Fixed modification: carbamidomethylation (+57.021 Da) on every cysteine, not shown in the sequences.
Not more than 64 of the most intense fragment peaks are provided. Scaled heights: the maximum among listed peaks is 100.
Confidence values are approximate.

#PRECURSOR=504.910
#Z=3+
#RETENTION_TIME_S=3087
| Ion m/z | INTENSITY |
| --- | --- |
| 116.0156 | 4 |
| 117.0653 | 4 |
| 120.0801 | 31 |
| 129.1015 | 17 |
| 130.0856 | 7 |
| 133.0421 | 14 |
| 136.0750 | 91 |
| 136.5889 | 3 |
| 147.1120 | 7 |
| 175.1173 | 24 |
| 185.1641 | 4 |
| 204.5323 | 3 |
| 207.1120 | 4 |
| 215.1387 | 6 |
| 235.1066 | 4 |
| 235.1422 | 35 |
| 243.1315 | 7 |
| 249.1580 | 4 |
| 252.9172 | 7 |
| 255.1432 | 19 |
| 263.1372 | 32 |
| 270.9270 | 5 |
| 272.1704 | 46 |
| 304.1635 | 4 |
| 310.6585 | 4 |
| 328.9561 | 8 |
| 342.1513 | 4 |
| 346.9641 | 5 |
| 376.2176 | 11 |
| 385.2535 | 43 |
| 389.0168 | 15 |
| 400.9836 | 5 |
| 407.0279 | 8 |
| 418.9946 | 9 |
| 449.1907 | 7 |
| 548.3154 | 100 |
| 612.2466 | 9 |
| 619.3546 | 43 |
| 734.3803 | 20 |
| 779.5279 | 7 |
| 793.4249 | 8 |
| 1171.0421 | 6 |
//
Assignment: YVIENCDAYIPR
P(correct): 99%
Chemical formula: C67H101N17O21S | Theoretical neutral mass: 1511.7079 Da | Share of listed intensity explained: 73% | Bonds covered: 8 of 11 | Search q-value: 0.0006
Labelled peaks:
  133.0421 imm. C(cam)
  136.0750 imm. Y
  136.5889 y2++
  175.1173 y1
  207.1120 internal-AY-CO
  215.1387 internal-IE-CO
  235.1066 internal-AY
  235.1422 a2
  243.1315 internal-IE
  255.1432 y2-NH3
  263.1372 b2
  272.1704 y2
  376.2176 b3
  385.2535 y3
  548.3154 y4
  619.3546 y5
  734.3803 y6

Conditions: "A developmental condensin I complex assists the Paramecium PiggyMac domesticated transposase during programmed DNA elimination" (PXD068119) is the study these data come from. Taxon: Paramecium tetraurelia. Proximity-labelled proteins separated in gel; plugs destained, reduced (DTT), alkylated (IAA), trypsin digested, ZipTip desalted; nano-LC C18 98-min gradient on Q Exactive Plus, positive mode, Top20 HCD DDA. The digest was prepared with trypsin.